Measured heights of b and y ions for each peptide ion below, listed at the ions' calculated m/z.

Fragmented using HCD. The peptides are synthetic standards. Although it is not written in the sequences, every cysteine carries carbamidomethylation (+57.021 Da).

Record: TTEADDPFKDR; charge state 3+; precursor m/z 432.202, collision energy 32
175.119 31% (y1)
203.103 36% (b2)
283.158 2% (y4 2+)
290.146 14% (y2)
331.685 100% (y5 2+)
389.198 20% (y6 2+)
418.241 31% (y3)
446.712 12% (y7 2+)
482.230 26% (y8 2+)
546.751 15% (y9 2+)
565.309 37% (y4)
597.275 4% (y10 2+)
662.362 86% (y5)
777.389 11% (y6)
892.416 14% (y7)
963.453 9% (y8)
1092.496 1% (y9)

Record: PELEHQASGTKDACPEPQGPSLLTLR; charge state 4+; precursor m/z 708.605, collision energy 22
175.119 1% (y1)
227.103 6% (b2)
251.671 1% (y4 2+)
288.203 1% (y2)
303.648 1% (b5 2+)
308.213 1% (y5 2+)
340.187 1% (b3)
351.729 1% (y6 2+)
367.677 4% (b6 2+)
389.251 4% (y3)
400.255 18% (y7 2+)
403.196 3% (b7 2+)
428.766 11% (y8 2+)
446.712 1% (b8 2+)
469.229 1% (b4)
475.222 1% (b9 2+)
492.795 1% (y9 2+)
502.335 7% (y4)
508.896 3% (b14 3+)
525.746 1% (b10 2+)
541.247 5% (b15 3+)
541.322 100% (y10 2+)
584.262 57% (b16 3+)
589.794 1% (b11 2+)
606.288 2% (b5)
615.419 3% (y5)
616.612 6% (b17 3+)
647.307 1% (b12 2+)
654.370 3% (y12 2+)
659.299 7% (b18 3+)
678.306 9% (b19 3+)
682.826 1% (b13 2+)
702.451 3% (y6)
734.347 1% (b6)
739.667 1% (b21 3+)
762.841 15% (b14 2+)
799.504 13% (y7)
805.384 1% (b7)
811.367 1% (b15 2+)
815.057 1% (b23 3+)
856.525 19% (y8)
869.106 1% (y24 3+)
875.889 55% (b16 2+)
892.416 1% (b8)
924.415 1% (b17 2+)
984.584 3% (y9)
988.444 6% (b18 2+)
1014.015 1% (y19 2+)
1016.955 5% (b19 2+)
1049.533 1% (y20 2+)
1081.636 18% (y10)
1293.607 1% (b12)
1524.675 1% (b14)

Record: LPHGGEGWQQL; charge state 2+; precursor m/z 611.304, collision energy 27
132.102 10% (y1)
260.160 40% (y2)
348.203 5% (b3)
388.219 5% (y3)
417.698 18% (b8 2+)
481.728 54% (b9 2+)
545.757 41% (b10 2+)
554.762 3% (y10 2+)
591.289 12% (b6)
648.310 14% (b7)
834.389 76% (b8)
962.448 100% (b9)
1090.506 6% (b10)

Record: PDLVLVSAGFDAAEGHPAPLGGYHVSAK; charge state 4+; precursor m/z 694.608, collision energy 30
147.113 7% (y1)
213.087 57% (b2)
218.150 2% (y2)
271.158 4% (y5 2+)
305.182 17% (y3)
326.171 100% (b3)
381.201 2% (y7 2+)
404.250 8% (y4)
409.711 4% (y8 2+)
425.239 74% (b4)
445.239 2% (y13 3+)
514.780 22% (y10 2+)
538.324 84% (b5)
541.309 8% (y5)
554.618 6% (y17 3+)
592.960 8% (y18 3+)
598.825 14% (y12 2+)
637.392 43% (b6)
641.983 9% (y19 3+)
660.990 10% (y20 3+)
667.354 8% (y13 2+)
684.669 6% (y21 3+)
695.865 21% (y14 2+)
713.680 4% (y22 3+)
724.424 12% (b7)
746.703 6% (y23 3+)
760.386 22% (y15 2+)
761.394 11% (y7)
784.397 9% (y24 3+)
795.905 48% (y16 2+)
818.416 19% (y8)
831.423 54% (y17 2+)
852.483 11% (b9)
874.436 5% (b18 2+)
888.937 87% (y18 2+)
893.457 3% (y27 3+)
931.500 5% (y9)
962.471 25% (y19 2+)
990.982 67% (y20 2+)
1026.500 26% (y21 2+)
1028.552 24% (y10)
1070.016 56% (y22 2+)
1114.578 5% (b11)
1119.551 10% (y23 2+)
1196.642 41% (y12)
1390.723 3% (y14)